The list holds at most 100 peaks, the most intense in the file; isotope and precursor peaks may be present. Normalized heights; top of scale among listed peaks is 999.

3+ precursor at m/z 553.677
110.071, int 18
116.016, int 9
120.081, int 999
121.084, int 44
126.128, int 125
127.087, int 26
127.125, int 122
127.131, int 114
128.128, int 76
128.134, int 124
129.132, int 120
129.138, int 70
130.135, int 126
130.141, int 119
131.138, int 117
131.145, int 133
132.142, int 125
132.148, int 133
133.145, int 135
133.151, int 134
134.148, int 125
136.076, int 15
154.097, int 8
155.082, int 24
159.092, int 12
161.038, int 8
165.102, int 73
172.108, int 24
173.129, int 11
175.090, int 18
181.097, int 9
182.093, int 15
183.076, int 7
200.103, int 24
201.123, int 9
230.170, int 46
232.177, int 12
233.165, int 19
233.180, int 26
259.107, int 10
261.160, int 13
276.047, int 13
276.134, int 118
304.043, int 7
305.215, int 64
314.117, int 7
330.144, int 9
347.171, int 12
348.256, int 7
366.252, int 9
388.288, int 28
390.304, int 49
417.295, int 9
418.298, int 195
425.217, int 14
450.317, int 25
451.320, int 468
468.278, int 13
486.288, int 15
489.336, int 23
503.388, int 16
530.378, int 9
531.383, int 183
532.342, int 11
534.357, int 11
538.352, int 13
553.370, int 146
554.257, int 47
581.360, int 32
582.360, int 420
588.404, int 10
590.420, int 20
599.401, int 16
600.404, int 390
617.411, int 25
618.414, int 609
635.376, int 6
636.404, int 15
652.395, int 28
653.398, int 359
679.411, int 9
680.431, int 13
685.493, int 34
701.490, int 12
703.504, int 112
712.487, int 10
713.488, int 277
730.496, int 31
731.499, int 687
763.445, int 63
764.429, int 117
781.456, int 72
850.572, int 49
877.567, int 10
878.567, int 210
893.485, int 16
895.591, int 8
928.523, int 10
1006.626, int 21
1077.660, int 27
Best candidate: (tmtpro)-LISLFQAMK(tmtpro)
Assignment confidence: secure
Alternative assignments: none close
Formula: C65[13C]14H133N13[15N]4O18S; Theoretical neutral mass: 1658.0086 Da; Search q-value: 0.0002
Assigned peaks: 120.081 = imm(F); 121.084 = imm(F) M+1; 126.128 = reporter; 127.125 = reporter; 127.131 = reporter; 128.128 = reporter; 128.134 = reporter; 129.132 = reporter; 129.138 = reporter; 130.135 = reporter; 130.141 = reporter; 131.138 = reporter; 131.145 = reporter; 132.142 = reporter; 132.148 = reporter; 133.145 = reporter; 133.151 = reporter; 134.148 = reporter; 172.108 = internal QA-CO; 173.129 = internal IS-CO; 200.103 = internal QA; 201.123 = internal IS; 233.165 = internal LF-CO; 261.160 = internal LF; 276.134 = internal FQ; 305.215 = tag ion; 347.171 = internal FQA; 390.304 = a_1; 418.298 = b_1; 451.320 = y_1; 503.388 = a_2; 531.383 = b_2; 582.360 = y_2; 590.420 = a_3; 600.404 = b_3-H2O; 618.414 = b_3; 653.398 = y_3; 703.504 = a_4; 713.488 = b_4-H2O; 731.499 = b_4; 763.445 = y_4-H2O; 764.429 = y_4-NH3; 781.456 = y_4; 850.572 = a_5; 878.567 = b_5; 928.523 = y_5; 1006.626 = b_6; 1077.660 = b_7

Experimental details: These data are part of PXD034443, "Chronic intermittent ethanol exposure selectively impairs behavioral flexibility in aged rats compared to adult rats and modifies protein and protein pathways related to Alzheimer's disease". The sample was prepared from Rattus norvegicus. The proteins had been digested by trypsin. The data come from Q Exactive HF.